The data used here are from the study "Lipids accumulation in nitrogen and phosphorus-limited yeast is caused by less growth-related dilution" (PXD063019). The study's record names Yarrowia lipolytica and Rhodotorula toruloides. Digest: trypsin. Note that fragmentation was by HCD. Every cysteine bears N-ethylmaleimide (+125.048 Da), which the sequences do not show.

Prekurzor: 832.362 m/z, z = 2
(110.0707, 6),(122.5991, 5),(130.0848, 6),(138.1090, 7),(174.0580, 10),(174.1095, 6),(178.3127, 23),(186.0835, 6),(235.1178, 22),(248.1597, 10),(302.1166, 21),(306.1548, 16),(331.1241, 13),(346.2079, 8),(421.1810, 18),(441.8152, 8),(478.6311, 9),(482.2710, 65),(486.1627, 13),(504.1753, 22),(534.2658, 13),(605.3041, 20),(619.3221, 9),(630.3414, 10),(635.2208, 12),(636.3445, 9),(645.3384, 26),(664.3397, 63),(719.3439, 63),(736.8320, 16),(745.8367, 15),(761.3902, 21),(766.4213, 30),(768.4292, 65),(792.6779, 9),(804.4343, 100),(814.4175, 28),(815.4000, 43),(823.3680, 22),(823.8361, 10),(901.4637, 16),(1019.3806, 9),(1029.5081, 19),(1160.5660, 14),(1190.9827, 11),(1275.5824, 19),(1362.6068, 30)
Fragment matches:
m/z 248.1597: y2
m/z 482.2710: y4
m/z 645.3384: y5
m/z 1029.5081: y8
m/z 1275.5824: y10
m/z 1362.6068: y11
m/z 745.8367: y12(2+)
m/z 174.0580: b1
m/z 302.1166: b2
m/z 504.1753: b4
m/z 635.2208: b5
m/z 1019.3806: b8
m/z 130.0848: y1-NH3
m/z 736.8320: y12-H2O(2+)
m/z 486.1627: b4-H2O
m/z 331.1241: internal-QSD
m/z 110.0707: imm(H)
Best candidate: (ac)-MQSDMQQQYPHTK
P(correct): 99%
Mods: acetylation on the N-terminus
Chemical formula: C69H106N20O24S2
Monoisotopic mass: 1662.7130 Da
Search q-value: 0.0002
Organism: Rhodotorula toruloides
Residues whose order the peaks leave open: P10-H11, T12-K13